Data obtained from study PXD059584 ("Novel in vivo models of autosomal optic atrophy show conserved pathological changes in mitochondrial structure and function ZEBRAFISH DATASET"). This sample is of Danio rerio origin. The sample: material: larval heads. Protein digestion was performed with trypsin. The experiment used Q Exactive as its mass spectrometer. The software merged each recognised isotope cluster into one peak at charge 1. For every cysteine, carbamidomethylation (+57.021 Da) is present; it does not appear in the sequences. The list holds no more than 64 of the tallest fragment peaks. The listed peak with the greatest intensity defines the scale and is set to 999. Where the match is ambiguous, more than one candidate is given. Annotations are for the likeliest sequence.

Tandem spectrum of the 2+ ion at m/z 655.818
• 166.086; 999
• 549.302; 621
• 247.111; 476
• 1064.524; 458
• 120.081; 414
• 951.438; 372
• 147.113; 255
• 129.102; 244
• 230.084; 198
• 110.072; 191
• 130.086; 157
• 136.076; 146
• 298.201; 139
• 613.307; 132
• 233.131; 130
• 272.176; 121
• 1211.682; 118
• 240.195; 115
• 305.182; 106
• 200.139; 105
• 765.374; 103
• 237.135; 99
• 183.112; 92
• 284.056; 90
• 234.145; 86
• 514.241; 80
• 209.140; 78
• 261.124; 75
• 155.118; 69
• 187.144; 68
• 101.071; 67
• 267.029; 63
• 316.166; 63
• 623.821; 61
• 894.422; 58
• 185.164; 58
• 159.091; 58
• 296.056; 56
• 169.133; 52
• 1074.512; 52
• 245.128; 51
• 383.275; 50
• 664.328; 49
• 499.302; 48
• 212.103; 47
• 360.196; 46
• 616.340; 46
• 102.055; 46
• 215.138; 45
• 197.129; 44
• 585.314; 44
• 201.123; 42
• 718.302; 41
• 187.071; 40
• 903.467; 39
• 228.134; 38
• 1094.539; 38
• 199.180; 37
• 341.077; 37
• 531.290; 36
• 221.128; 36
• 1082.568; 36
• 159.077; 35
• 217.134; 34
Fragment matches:
147.113: y1 +K
234.145: y2 +S
305.182: y3 +A
549.302: y5 +PF
664.328: y6 +D
765.374: y7 +T
894.422: y8 +E
951.438: y9 +G
1064.524: y10 +L
247.111: b2 +VM[+15.9949]
360.196: b3 +L
129.102: y1-H2O
130.086: y1-NH3
531.290: y5-H2O
183.112: b2-CH4SO
623.821: parent-CH4SO++
159.077: internal AS
187.071: internal GE
217.134: internal PF-CO
245.128: internal PF
316.166: internal PFA
102.055: imm E
120.081: imm F
Proposed sequence: VM[+15.9949]LGETDPFASK
Chance of being right: 0.99
Lower-ranked matches: -
Molecular formula: C57H91N13O20S
Calculated mass: 1309.6224 Da
Matched intensity: 49%
Backbone bonds with an ion: 9 of 11
Organism: Danio rerio
Observed mass: 1309.621 Da
Stretches of unproven order: V1-M2, P8-F9